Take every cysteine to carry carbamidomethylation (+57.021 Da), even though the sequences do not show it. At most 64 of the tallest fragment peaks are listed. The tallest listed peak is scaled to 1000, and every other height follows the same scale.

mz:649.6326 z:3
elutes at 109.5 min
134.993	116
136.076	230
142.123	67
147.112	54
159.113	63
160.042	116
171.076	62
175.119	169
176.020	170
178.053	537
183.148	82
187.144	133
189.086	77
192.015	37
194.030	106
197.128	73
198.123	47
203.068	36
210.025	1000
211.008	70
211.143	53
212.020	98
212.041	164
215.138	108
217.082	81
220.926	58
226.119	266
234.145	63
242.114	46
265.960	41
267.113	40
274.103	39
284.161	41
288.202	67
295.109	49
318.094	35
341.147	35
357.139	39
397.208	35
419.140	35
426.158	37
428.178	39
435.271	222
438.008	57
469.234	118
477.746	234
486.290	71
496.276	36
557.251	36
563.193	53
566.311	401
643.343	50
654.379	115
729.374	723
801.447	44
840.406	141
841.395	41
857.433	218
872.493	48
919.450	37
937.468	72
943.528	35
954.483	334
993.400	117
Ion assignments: 175.119 y1, 288.202 y2, 435.271 y3, 566.311 y4, 729.374 y5, 857.433 y6, 954.483 y7, 477.746 y7^2, 215.138 b2, 993.400 b10, 840.406 y6-17, 469.234 y7-17^2, 197.128 b2-18, 284.161 b3-18, 557.251 b6-18, 187.144 a2, 171.076 int. TS-18, 189.086 int. TS, 198.123 int. PQ-28, 203.068 int. SD, 217.082 int. SE, 226.119 int. PQ, 267.113 int. YM-28, 274.103 int. SEG, 295.109 int. YM, 318.094 int. SDD, 341.147 int. DPQ, 419.140 int. TSDD, 136.076 imm. Y
Putative peptide: LTSEGSTSDDPQYMFLR
Estimated confidence: firm
Modified residues: none
Error: +1.6 ppm
Cleavages seen: 8 of 16
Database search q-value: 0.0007
Protein: Spectrin beta chain (beta-Spec, Q00963)
Protein positions: 1125-1141
Residues whose order the peaks leave open: L1-T2, S3-D10

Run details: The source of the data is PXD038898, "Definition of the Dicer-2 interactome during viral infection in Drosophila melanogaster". The sample material stems from Drosophila melanogaster. Whole flies lysed, anti-GFP immunoprecipitation (uMACS), methanol/ammonium acetate precipitation, reduction-alkylation, trypsin digestion; nanoLC C18 reversed-phase, Q Exactive Plus, positive mode DDA, HCD; spectral counting. Sample details: material: whole adult flies; extract: anti-GFP immunoprecipitate. Peptides were produced with trypsin as the protease.